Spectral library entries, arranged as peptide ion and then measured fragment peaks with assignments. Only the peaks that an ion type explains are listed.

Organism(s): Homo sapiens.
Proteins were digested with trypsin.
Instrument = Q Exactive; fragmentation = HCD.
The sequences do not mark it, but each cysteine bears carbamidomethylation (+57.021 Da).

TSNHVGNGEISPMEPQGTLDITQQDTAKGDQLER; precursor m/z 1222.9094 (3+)
[
440.187  100 [b4]
110.071  94 [immonium H]
545.302  90 [y4]
539.255  85 [b5]
412.192  82 [a4]
717.350  78 [y6]
175.118  72 [y1]
1017.527  63 [y9]
1107.555  62 [y20++]
896.382  57 [b9]
226.118  54 [internal-PQ]
1453.633  52 [b14]
1096.496  51 [b11]
1009.464  47 [b10]
612.296  43 [internal-PQGTLD]
1489.716  37 [y13]
1132.552  36 [y10]
358.139  35 [internal-PME]
1217.237  35 [p-NH3+++]
1078.486  35 [b11-H2O]
845.445  35 [y7]
511.260  35 [a5]
916.478  33 [y8]
1260.611  28 [y11]
1286.118  27 [y23++]
710.318  26 [b7]
283.139  25 [internal-PQG]
596.276  20 [b6]
384.186  19 [internal-PQGT]
801.904  19 [y14++]
1388.664  19 [y12]
745.364  16 [y13++]
1564.732  15 [y29++]
1329.636  15 [y24++]
252.108  15 [internal-NH]
879.357  15 [b9-NH3]
767.342  14 [b8]
1602.808  14 [y14]
1099.039  14 [y20-NH3++]
224.114  14 [internal-NH-CO]
1717.834  13 [y15]
198.123  13 [internal-PQ-CO]
1324.591  13 [b13]
445.172  12 [internal-SPME]
237.134  12 [internal-HV]
868.390  12 [b17++]
]
Confidence: 0.99